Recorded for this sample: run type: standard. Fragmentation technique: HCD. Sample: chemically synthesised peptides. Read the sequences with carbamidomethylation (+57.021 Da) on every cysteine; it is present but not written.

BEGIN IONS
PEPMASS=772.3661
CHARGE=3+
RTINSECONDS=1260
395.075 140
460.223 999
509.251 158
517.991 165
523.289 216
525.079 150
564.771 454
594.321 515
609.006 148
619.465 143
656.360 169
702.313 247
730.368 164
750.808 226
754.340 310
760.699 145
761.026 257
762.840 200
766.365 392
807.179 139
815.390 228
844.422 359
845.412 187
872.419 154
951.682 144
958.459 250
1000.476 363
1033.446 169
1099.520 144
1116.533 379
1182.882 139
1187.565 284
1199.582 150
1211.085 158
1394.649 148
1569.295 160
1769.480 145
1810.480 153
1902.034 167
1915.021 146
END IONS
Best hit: SREAEELGQQAGTNGGPDQGSVK
P(correct): 90%
PTMs: none | Molecular formula: C92H151N31O39 | Monoisotopic mass: 2314.0785 Da | Mass error: -0.9 ppm | Matched intensity: 38% | Cleavages seen: 9 of 22 | Observed mass: 2314.076 Da | Stretches of unproven order: S1-E6, G12-T13, P17-K23
Fragment ions: 564.77 [b10++], 766.37 [prec-H2O+++], 1116.53 [y12], 1000.48 [b9], 844.42 [y9], 1187.57 [y13], 958.46 [y10], 702.31 [b6], 815.39 [b7], 730.37 [y7], 872.42 [b8], 1199.58 [b11], 1099.52 [y12-NH3]